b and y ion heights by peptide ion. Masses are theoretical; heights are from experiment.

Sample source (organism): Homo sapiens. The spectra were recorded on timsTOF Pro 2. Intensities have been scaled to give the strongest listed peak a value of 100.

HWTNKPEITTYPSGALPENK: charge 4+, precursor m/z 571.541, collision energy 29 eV
842.410 [100] [b15^2], 390.198 [94] [y3]
1390.721 [86] [y13], 639.322 [83] [y12^2]
695.864 [82] [y13^2], 947.478 [79] [b17^2]
980.505 [64] [y18^2], 760.386 [40] [y14^2]

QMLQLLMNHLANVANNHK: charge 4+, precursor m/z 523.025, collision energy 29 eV
512.258 [100] [y4], 583.295 [76] [y5]
284.172 [69] [y2], 796.406 [66] [y7]
616.318 [56] [y11^2], 647.344 [51] [b11^2]
681.838 [50] [y12^2], 559.297 [44] [y10^2]
867.443 [42] [y8], 794.922 [39] [y14^2]
682.363 [36] [y6], 738.380 [36] [y13^2]
501.249 [32] [b4], 704.365 [30] [b12^2]
614.333 [28] [b5], 398.215 [26] [y3]
373.190 [26] [b3], 727.417 [24] [b6]
1117.586 [4] [y10]

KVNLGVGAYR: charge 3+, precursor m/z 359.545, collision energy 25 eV
466.241 [100] [y4], 342.214 [61] [b3]
409.219 [55] [y3], 455.298 [47] [b4]
338.182 [41] [y2], 565.309 [35] [y5]
622.331 [32] [y6], 512.319 [30] [b5]
611.388 [30] [b6]

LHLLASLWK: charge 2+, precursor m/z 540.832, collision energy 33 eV
364.234 [100] [b3], 333.192 [96] [y2]
635.388 [88] [b6], 830.513 [80] [y7]
604.345 [66] [y5], 477.318 [63] [b4]
533.308 [63] [y4], 717.429 [46] [y6]

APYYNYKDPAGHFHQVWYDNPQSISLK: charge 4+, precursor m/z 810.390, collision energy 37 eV
443.753 [100] [y8^2], 386.732 [95] [y7^2]
857.931 [88] [y14^2], 556.756 [81] [b9^2]
508.230 [77] [b8^2], 725.372 [73] [y12^2]
1234.048 [66] [b20^2], 895.408 [65] [b15^2]
675.838 [61] [y11^2], 831.378 [59] [b14^2]
1112.505 [55] [b9], 1119.513 [54] [b18^2]
609.267 [51] [b5], 944.942 [47] [b16^2]
1112.550 [47] [y19^2], 772.456 [45] [y7]
1177.027 [44] [b19^2], 1001.526 [43] [y9]
675.404 [38] [y6], 1037.982 [38] [b17^2]
1164.589 [34] [y10], 547.345 [33] [y5]
886.499 [32] [y8], 1350.669 [28] [y11]
495.224 [27] [b4], 332.160 [21] [b3]
1015.452 [17] [b8], 347.229 [15] [y3]

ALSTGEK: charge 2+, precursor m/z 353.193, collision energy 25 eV
434.225 [100] [y4], 634.341 [85] [y6]
521.257 [72] [y5], 276.155 [35] [y2]
333.177 [33] [y3]

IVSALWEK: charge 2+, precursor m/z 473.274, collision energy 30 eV
733.388 [100] [y6], 832.456 [90] [y7]
575.319 [39] [y4], 371.229 [37] [b4]
276.155 [27] [y2], 646.356 [23] [y5]
462.235 [20] [y3]

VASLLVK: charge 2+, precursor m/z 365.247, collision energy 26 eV
630.419 [100] [y6], 559.381 [45] [y5]
472.349 [20] [y4], 359.265 [16] [y3]
246.181 [14] [y2], 371.229 [13] [b4]
258.145 [11] [b3], 484.313 [10] [b5]

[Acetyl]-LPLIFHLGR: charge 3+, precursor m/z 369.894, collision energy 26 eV
371.722 [100] [y6^2], 241.645 [86] [y4^2]
428.264 [65] [y7^2], 742.436 [61] [y6]
482.283 [31] [y4], 855.520 [31] [y7]
345.224 [30] [y3], 629.352 [28] [y5]

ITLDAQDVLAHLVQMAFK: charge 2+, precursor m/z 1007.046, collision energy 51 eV
496.259 [100] [y4], 294.181 [78] [y2]
642.346 [69] [b6], 624.317 [62] [y5]
514.287 [55] [b5], 757.373 [55] [b7]
836.470 [53] [y7], 723.386 [50] [y6]
365.218 [49] [y3], 856.441 [45] [b8]
973.529 [37] [y8], 1256.718 [30] [y11]
1044.566 [25] [y9], 443.250 [17] [b4]
1157.650 [15] [y10]

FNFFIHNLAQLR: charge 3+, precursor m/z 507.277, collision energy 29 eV
714.426 [100] [y6], 851.485 [68] [y7]
629.856 [65] [y10^2], 426.246 [58] [y7^2]
686.878 [43] [y11^2], 556.322 [35] [y9^2]
262.119 [34] [b2], 482.788 [33] [y8^2]
600.383 [27] [y5], 409.187 [26] [b3]
487.299 [25] [y4], 964.569 [21] [y8]
288.203 [14] [y2], 416.262 [14] [y3]
1111.637 [12] [y9], 806.398 [10] [b6]
920.441 [9] [b7]

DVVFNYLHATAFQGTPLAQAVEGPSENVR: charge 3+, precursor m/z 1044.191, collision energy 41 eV
758.379 [100] [y7], 887.422 [72] [y8]
701.358 [57] [y6], 733.884 [55] [y14^2]
986.490 [49] [y9], 1057.527 [48] [y10]
461.239 [46] [b4], 1187.097 [45] [b22^2]
1037.523 [36] [b19^2], 1215.608 [35] [b23^2]
812.918 [34] [y16^2], 575.282 [33] [b5]
1378.679 [32] [b12], 937.975 [31] [b17^2]
876.947 [31] [y17^2], 782.383 [30] [b14^2]
517.273 [28] [y4], 593.297 [28] [y11^2]
1231.611 [28] [b11], 784.407 [27] [y15^2]
1369.707 [26] [y13], 832.907 [25] [b15^2]
1073.042 [25] [b20^2], 388.230 [24] [y3]
1256.623 [24] [y12], 1563.759 [23] [b14]
1624.829 [23] [y16], 738.346 [22] [b6]
1197.114 [22] [y23^2], 529.267 [22] [y10^2]
753.872 [22] [b13^2], 973.494 [22] [b18^2]
1059.526 [22] [b9], 950.482 [21] [y18^2]
628.815 [21] [y12^2], 616.309 [21] [b11^2]
1185.586 [21] [y11], 1122.576 [20] [b21^2]
1409.201 [19] [y26^2], 1160.573 [18] [b10]
1664.807 [18] [b15], 1478.727 [17] [b28^2]
1506.738 [16] [b13], 988.489 [16] [b8]
881.433 [15] [b16^2], 604.305 [15] [y5]
1466.760 [11] [y14], 1567.807 [10] [y15]